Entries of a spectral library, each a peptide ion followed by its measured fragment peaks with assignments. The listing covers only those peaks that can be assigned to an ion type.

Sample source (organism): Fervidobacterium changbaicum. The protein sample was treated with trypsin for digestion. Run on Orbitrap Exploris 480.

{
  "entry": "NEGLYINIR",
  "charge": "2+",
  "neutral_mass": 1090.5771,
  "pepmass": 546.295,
  "MZ": [848.498, 678.393, 244.093, 136.076, 216.098, 515.331, 175.119, 301.114, 791.477, 402.246, 226.081, 143.118, 284.089, 385.217, 227.066, 158.092, 200.139, 977.541, 271.175, 228.133, 288.204, 171.113],
  "i": [999, 731, 555, 480, 417, 372, 365, 291, 216, 198, 173, 165, 78, 75, 66, 64, 60, 57, 57, 47, 45, 43],
  "ann": ["y7", "y5", "b2", "Y immonium", "a2", "y4", "y1", "b3", "y6", "y3", "b2-H2O", "int GL-CO", "b3-NH3", "y3-NH3", "b2-NH3", "y1-NH3", "int IN-CO", "y8", "y2-NH3", "int IN", "y2", "int GL"]
}
ID confidence: secure, 99%

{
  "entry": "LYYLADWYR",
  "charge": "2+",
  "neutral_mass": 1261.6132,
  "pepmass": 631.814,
  "MZ": [136.076, 249.159, 986.471, 710.324, 277.154, 823.408, 524.261, 1149.536, 639.287, 175.119, 440.218, 299.138, 321.155, 327.132, 159.092, 338.182, 507.236, 373.150, 158.093, 463.220, 348.193, 622.263, 185.128, 302.113],
  "i": [999, 757, 670, 395, 388, 380, 318, 127, 119, 114, 72, 61, 46, 35, 35, 30, 29, 26, 19, 19, 17, 16, 14, 11],
  "ann": ["Y immonium", "a2", "y7", "y5", "b2", "y6", "y3", "y8", "y4", "y1", "b3", "int YY-CO", "y2-NH3", "int YY", "W immonium", "y2", "y3-NH3", "int ADW", "y1-NH3", "int YLAD", "int YLA", "y4-NH3", "int LA", "int DW"]
}
ID confidence: secure, 99%

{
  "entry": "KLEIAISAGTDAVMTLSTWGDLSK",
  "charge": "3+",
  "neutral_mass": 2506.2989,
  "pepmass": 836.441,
  "MZ": [893.439, 1170.639, 668.437, 1107.574, 1238.615, 1006.526, 129.103, 519.277, 806.408, 705.361, 1099.601, 1269.715, 234.145, 555.352, 585.824, 550.303, 826.504, 462.255, 875.429, 484.313, 1142.639, 233.095, 347.226, 159.091, 345.141, 1220.588, 215.085, 883.527],
  "i": [999, 663, 569, 533, 513, 479, 421, 341, 331, 313, 288, 274, 271, 224, 209, 201, 182, 164, 151, 146, 137, 125, 123, 122, 111, 111, 110, 105],
  "ann": ["y8", "b12", "b6", "y10", "y11", "y9", "y1-H2O", "y5", "y7", "y6", "b11", "b13", "y2", "b5", "b12 2+", "b11 2+", "b8", "y4", "y8-H2O", "b4", "a12", "int MT", "y3", "W immonium", "int AGTD", "y11-H2O", "int MT-H2O", "b9"]
}
ID confidence: secure, 99%

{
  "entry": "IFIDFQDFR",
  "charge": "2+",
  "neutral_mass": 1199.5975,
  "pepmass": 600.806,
  "MZ": [120.081, 233.165, 940.453, 827.369, 712.339, 322.187, 261.159, 175.119, 1087.518, 376.185, 565.277, 216.098, 244.092],
  "i": [999, 865, 618, 592, 432, 409, 334, 209, 126, 91, 86, 72, 66],
  "ann": ["F immonium", "a2", "y7", "y6", "y5", "y2", "b2", "y1", "y8", "int FID", "y4", "int QD-CO", "int QD"]
}
ID confidence: secure, 99%